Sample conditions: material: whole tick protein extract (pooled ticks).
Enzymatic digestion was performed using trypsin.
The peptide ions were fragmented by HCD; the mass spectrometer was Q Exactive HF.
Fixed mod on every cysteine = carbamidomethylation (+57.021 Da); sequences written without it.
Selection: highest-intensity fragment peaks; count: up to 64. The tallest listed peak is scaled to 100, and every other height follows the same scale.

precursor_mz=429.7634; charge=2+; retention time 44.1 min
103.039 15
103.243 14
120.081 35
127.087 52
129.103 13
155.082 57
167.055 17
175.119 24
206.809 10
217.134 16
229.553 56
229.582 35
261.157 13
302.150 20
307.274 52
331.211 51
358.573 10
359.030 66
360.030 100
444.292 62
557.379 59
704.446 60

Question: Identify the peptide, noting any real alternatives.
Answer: GPFLLGVR (99%)

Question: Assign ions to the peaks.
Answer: 175.119 (y_1); 331.211 (y_3); 444.292 (y_4); 557.379 (y_5); 704.446 (y_6); 155.082 (b_2); 302.150 (b_3); 127.087 (a_2); 120.081 (F immonium)

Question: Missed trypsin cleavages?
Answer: Zero missed sites.

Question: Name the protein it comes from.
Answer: aconitate hydratase (V5I183), residues 830 to 837 (not unique: other genes encoding it, 2).